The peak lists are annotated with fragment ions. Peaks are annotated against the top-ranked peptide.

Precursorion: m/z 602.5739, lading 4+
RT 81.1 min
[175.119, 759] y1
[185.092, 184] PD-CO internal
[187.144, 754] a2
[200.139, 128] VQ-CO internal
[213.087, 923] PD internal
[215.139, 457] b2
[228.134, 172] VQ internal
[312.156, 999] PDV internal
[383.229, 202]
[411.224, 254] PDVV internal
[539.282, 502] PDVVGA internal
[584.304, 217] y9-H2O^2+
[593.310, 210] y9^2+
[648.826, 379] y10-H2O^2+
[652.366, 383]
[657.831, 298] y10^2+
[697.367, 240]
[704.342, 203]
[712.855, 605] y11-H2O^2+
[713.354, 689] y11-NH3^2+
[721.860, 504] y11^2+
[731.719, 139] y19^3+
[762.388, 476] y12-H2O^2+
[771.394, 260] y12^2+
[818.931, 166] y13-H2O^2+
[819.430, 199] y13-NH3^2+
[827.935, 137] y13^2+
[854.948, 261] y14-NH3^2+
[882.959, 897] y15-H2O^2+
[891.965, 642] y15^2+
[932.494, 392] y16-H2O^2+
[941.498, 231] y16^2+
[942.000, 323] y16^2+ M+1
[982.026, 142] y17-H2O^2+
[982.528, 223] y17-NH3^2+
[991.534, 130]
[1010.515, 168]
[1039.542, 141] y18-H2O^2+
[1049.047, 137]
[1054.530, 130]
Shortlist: {"ITPDVVGAIVQEATTYFRRDR": "very likely, 90%"}
Share of listed intensity explained: 89%; Cleavages seen: 9 of 20; Source protein: Leucine-rich PPR motif-containing protein, mitochondrial (bsf, Q9VJ86); Location: 569-589; Protein's organism: Drosophila melanogaster; Order not fixed by the main ion series: I1-T2, P3-V5, G7-A8, A13-D20

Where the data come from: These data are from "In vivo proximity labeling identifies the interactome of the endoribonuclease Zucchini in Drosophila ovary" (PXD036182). Species of origin: Drosophila melanogaster. Sample details: material: ovary; genotype: transgenic Zucchini-TurboID; treatment: bait: Zucchini-TurboID; extract: streptavidin-enriched biotinylated peptides. Proteolytic enzyme: trypsin. Mass spectrometer: Orbitrap Eclipse. Fragmentation method: HCD.